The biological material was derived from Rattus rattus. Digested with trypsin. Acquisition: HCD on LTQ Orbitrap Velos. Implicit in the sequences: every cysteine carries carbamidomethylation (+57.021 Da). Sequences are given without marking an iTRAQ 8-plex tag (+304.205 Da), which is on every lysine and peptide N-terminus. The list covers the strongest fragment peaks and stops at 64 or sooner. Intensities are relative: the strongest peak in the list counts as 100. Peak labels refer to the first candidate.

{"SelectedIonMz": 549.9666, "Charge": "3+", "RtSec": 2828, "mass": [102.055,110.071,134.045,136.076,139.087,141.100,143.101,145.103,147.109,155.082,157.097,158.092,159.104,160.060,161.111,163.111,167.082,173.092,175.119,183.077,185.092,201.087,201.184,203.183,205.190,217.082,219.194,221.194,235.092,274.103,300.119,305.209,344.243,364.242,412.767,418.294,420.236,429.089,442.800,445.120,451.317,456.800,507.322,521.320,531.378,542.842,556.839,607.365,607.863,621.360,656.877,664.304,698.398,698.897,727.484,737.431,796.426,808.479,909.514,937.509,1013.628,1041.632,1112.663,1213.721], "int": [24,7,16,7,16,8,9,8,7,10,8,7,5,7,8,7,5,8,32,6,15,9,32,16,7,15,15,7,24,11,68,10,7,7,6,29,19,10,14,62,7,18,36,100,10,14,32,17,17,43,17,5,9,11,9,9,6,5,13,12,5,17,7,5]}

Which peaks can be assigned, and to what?
imm. E 102.055 | y1 134.045 | y2-H2O 217.082 | y2 235.092 | tag ion 305.209 | b3++ 344.243 | b4-NH3++ 364.242 | b5-NH3++ 412.767 | b1 418.294 | b6++ 456.800 | b7++ 521.320 | b2 531.378 | b8++ 556.839 | b9++ 621.360 | b10++ 656.877 | b11-H2O++ 698.398 | b11-NH3++ 698.897 | a7 1013.628 | b7 1041.632 | b8 1112.663

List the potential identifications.
1. LIRGPAEAEATTD (0.99)

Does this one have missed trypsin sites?
1 missed, following R3.

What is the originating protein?
Twinfilin-1 (Twf1, Q5RJR2, Rattus norvegicus), residues 338 to 350.

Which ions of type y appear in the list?
y1 and y2.

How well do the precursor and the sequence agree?
Referenced to the computed m/z of 549.9667, the error is -0.2 ppm.